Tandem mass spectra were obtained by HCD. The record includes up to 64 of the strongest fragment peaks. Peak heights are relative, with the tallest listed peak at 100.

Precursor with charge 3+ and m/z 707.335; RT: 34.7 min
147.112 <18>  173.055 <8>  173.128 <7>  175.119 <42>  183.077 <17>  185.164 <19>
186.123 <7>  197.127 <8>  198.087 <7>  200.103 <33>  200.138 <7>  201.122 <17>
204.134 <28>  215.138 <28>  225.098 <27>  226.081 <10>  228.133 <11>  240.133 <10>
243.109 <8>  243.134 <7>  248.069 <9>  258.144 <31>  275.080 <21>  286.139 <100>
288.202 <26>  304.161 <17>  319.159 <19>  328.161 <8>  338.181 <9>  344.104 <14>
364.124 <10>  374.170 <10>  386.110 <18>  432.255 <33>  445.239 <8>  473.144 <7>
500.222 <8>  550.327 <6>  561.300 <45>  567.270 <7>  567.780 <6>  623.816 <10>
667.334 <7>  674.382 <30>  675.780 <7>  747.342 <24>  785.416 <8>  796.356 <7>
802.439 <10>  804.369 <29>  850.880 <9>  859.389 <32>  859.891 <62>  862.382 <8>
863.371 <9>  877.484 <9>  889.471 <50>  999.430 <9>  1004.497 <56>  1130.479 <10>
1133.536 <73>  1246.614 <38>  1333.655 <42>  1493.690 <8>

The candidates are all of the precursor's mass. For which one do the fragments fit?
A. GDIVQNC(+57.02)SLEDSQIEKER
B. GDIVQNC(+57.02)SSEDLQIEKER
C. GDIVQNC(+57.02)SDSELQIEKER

Result: A, GDIVQNC(+57.02)SLEDSQIEKER.

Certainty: 99%
Interpreted peaks: b2+ 173.055, SL-CO internal 173.128, y1+ 175.119, VQ-CO internal 200.138, SL internal 201.122, LE-CO internal 215.138, VQ internal 228.133, QN internal 243.109, LE internal 243.134, C(+57.02)S internal 248.069, a3+ 258.144, NC(+57.02) internal 275.080, b3+ 286.139, y2+ 304.161, y3+ 432.255, y7++ 445.239, y4+ 561.300, y9++ 567.270, y10++ 623.816, y11++ 667.334, y5+ 674.382, y12++ 747.342, y6-NH3+ 785.416, y6+ 802.439, y13++ 804.369, y14-H2O++ 859.389, y14-NH3++ 859.891, y7+ 889.471, y8+ 1004.497, y9+ 1133.536, y10+ 1246.614, y11+ 1333.655, y12+ 1493.690